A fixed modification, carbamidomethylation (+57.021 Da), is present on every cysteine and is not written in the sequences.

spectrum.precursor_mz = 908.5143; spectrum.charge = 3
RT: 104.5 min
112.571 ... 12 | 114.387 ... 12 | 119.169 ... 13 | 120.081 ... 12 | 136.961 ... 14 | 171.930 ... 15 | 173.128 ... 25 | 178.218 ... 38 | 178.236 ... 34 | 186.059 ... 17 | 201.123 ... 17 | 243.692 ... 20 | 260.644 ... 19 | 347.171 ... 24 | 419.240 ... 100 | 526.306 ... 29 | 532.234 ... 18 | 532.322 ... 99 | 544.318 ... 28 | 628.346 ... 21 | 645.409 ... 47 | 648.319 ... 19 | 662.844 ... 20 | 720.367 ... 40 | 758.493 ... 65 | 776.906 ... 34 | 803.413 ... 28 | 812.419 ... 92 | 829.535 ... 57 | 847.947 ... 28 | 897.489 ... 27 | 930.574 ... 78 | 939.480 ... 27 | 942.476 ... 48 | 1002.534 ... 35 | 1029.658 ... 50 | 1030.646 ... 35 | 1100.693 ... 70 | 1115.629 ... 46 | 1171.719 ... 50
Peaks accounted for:
120.08 → imm F
173.13 → int. VT-CO
201.12 → int. VT
419.24 → y3
532.32 → y4
628.35 → b5
645.41 → y5
662.84 → b13++
720.37 → b14++
758.49 → y6
776.91 → b15++
803.41 → b16-H2O++
812.42 → b16++
829.54 → y7
847.95 → b17++
897.49 → b18++
930.57 → y8
942.48 → b9
1029.66 → y9
1100.69 → y10
1171.72 → y11
Proposed peptide: LHTYLAGDAPTLADLAAVTALLLPFR
How sure: 99%
Mods: none
Chemical formula: C127H203N31O35
Calculated mass: 2722.5058 Da
Error: +5.6 ppm
Matched intensity: 69%
Order taken from the database: L1-L5, A6-A9, P10-A13, P24-R26

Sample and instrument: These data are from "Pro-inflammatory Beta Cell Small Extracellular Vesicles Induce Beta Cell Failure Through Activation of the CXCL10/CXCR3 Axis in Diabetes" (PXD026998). Biological source: Mus musculus. The sample: strain: MIN6; material: small extracellular vesicles from beta cells; treatment: pro-inflammatory cytokines. The proteins were cleaved with trypsin. How were the spectra acquired? On Orbitrap Fusion Lumos, using HCD.